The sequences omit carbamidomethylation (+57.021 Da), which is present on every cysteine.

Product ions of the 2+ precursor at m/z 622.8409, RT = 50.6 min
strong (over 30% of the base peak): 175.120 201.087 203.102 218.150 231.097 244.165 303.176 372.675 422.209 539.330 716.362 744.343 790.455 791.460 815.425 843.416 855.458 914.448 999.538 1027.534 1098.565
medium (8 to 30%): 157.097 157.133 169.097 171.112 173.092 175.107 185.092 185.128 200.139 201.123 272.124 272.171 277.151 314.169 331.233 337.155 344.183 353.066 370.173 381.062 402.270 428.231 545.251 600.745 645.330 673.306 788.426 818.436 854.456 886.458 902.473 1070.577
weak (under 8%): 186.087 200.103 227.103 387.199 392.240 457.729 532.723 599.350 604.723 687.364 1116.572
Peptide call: RAMGEQAVALAK [very strong, 99%]
PTMs: none
Chemical formula: C52H93N17O16S
From protein: Propionyl-CoA carboxylase alpha chain (pccA, Q5LUF3)
Location: 253-264
Organism: Ruegeria pomeroyi
Residues whose order the peaks leave open: R1-E5
Annotated peaks: 200.139 is y2-H2O | 201.123 is y2-NH3 | 218.150 is y2 | 331.233 is y3 | 337.155 is b6++ | 372.675 is b7++ | 402.270 is y4 | 422.209 is b8++ | 457.729 is b9++ | 545.251 is b5 | 673.306 is b6 | 744.343 is b7 | 843.416 is b8 | 886.458 is a9 | 914.448 is b9 | 999.538 is a10 | 1027.534 is b10 | 1070.577 is a11 | 1098.565 is b11

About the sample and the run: Organisms in this study: Alteromonas macleodii and Ruegeria pomeroyi DSS-3. Conditions of this sample: strain: DSS-3; material: cells; medium: acetate. Protease: trypsin. Analysis was carried out on Orbitrap Fusion.